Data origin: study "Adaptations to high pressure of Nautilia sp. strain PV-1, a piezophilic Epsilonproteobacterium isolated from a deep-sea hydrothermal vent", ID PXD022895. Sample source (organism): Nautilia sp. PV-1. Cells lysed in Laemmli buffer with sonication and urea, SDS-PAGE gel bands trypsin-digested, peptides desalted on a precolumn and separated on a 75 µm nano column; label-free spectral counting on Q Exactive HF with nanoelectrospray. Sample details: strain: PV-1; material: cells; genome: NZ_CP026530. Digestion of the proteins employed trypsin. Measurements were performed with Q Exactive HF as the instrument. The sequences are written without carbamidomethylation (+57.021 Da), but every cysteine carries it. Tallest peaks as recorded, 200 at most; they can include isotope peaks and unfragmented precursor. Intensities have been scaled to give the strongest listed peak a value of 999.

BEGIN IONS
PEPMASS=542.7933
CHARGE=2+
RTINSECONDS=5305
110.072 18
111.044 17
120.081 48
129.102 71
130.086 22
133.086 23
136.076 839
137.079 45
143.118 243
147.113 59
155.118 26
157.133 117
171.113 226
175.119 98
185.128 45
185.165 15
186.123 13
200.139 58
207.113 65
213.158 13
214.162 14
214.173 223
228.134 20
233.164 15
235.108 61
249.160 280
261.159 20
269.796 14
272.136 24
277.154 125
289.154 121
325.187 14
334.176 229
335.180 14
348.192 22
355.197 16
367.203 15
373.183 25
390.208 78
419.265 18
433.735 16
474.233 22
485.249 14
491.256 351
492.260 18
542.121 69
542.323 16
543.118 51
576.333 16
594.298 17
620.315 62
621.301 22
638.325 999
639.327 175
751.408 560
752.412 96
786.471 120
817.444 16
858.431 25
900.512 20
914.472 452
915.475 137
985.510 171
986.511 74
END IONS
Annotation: F immonium (120.081), Y immonium (136.076), Y immonium M+1 (137.079), a2 (143.118), b2 (171.113), y1 (175.119), internal AY-28 (207.113), internal LF-28 (233.164), internal AY (235.108), internal YL-28 (249.160), internal LF (261.159), y2-17 (272.136), internal YL (277.154), b3 (334.176), b3 M+1 (335.180), internal AYL (348.192), y6-18(2+) (367.203), y3-17 (373.183), y3 (390.208), y4-17 (474.233), y4 (491.256), y4 M+1 (492.260), y5-18 (620.315), y5-17 (621.301), y5 (638.325), y5 M+1 (639.327), y6 (751.408), y6 M+1 (752.412), y7 (914.472), y7 M+1 (915.475), y8 (985.510), y8 M+1 (986.511)
Peptide matches:
1. VAYLFTTNR (prob. 99%)
Chemical formula: C50H77N13O14
Precursor error: +0.7 ppm
Intensity explained: 81%
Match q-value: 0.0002
From protein: Arginine biosynthesis bifunctional protein ArgJ (argJ, B9L6H9)